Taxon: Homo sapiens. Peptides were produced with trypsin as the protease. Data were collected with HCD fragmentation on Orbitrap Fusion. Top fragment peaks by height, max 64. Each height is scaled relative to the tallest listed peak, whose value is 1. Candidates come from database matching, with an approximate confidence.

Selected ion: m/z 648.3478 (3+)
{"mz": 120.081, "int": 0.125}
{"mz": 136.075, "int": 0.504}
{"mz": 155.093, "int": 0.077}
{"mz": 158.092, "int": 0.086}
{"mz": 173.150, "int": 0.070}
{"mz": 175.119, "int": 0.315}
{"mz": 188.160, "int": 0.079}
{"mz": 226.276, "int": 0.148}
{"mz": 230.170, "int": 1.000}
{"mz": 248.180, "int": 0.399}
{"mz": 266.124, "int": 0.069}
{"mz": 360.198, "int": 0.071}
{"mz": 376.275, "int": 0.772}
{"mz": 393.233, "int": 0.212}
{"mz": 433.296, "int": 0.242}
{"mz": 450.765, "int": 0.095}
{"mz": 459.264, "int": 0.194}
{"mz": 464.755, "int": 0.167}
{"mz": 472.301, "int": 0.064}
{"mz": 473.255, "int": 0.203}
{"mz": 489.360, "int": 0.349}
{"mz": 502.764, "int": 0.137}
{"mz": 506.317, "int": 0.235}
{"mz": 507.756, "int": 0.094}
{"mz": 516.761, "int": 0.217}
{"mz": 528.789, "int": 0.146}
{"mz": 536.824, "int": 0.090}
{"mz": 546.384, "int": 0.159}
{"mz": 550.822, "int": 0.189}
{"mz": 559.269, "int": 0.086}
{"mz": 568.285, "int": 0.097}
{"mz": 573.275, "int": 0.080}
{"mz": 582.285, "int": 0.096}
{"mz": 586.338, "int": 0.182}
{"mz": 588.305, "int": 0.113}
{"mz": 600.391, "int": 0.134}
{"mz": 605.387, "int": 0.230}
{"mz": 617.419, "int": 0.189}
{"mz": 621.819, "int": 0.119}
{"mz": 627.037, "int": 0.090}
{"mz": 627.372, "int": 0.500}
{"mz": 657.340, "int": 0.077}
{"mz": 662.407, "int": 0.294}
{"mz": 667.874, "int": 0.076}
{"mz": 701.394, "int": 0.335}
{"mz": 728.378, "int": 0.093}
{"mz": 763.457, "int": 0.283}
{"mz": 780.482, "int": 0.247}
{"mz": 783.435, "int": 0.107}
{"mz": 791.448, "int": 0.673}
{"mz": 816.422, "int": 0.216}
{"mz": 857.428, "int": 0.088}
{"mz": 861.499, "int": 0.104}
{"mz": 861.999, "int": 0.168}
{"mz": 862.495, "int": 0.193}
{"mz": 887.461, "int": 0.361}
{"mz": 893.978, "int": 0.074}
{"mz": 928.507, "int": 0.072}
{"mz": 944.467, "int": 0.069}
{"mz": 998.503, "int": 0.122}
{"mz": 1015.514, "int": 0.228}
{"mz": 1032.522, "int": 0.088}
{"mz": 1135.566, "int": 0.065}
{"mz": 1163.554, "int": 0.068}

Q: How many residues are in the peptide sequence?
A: Residues: 15.

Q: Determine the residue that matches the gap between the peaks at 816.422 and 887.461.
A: Observed 71.039, residue mass 71.037, matched to alanine (A).

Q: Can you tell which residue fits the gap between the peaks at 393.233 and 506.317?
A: A residue mass of 113.084, that of leucine or isoleucine (L/I), matches the observed gap of 113.084.

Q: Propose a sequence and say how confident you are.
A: [+229.1629]-YLVGEHQADLEVANR
Confidence: 0.90

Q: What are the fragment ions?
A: [(136.075, "immonium Y"), (158.092, "y1-NH3"), (175.119, "y1"), (230.170, "cleaved tag"), (360.198, "y3"), (393.233, "b1"), (459.264, "y4"), (464.755, "b6²⁺"), (506.317, "b2"), (528.789, "b7²⁺"), (588.305, "y5"), (605.387, "b3"), (621.819, "b9²⁺"), (662.407, "b4"), (701.394, "y6"), (763.457, "a5"), (791.448, "b5"), (816.422, "y7"), (887.461, "y8"), (928.507, "b6"), (1015.514, "y9")]

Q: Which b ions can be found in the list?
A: b1, b2, b3, b4, b5, b6, b7 and b9.

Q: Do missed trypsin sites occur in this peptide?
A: No missed cleavages.